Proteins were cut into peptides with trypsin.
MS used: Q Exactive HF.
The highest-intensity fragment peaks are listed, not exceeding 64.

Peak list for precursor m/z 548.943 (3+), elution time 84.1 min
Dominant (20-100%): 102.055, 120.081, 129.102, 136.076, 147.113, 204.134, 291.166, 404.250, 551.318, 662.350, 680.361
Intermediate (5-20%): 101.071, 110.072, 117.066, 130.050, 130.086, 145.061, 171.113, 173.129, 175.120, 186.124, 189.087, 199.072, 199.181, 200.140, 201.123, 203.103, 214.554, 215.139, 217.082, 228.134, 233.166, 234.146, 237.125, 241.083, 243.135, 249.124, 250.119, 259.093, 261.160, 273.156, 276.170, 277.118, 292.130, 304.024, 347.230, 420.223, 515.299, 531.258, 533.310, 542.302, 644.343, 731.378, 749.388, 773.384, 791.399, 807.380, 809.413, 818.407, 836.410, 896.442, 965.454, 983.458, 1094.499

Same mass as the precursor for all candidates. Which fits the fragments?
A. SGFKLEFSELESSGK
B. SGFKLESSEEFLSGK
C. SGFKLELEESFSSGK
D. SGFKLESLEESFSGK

SGFKLESSEEFLSGK, listed as B. Matching the b and y ions to the spectrum gives 12 for A, 18 for B, 9 for C and 11 for D.

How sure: very strong, 99%
Identified fragments:
y(3) 291.166
y(1)-H2O 129.102
imm(F) 120.081
y(2) 204.134
y(5) 551.318
y(6) 680.361
imm(E) 102.055
y(4) 404.250
b(6) 662.350
y(1) 147.113
y(1)-NH3 130.086
b(5) 533.310
b(2) 145.061
y(7) 809.413
b(7) 749.388
int FK 276.170
b(5)-H2O 515.299
y(2)-H2O 186.124
int FL-CO 233.166
int ES-H2O 199.072
a(2) 117.066
y(7)-H2O 791.399
b(7)-H2O 731.378
b(3) 292.130
int EF-CO 249.124
int ES-CO 189.087
int ES 217.082
b(9) 965.454
b(10) 1094.499
int LS 201.123
b(8)-H2O 818.407
int LE 243.135
int LS-CO 173.129
int EE-H2O 241.083
y(8) 896.442
int EF 277.118
int FL 261.160
b(4) 420.223
int LE-CO 215.139
y(3)-H2O 273.156
int EE 259.093
b(8) 836.410
y(9) 983.458
b(6)-H2O 644.343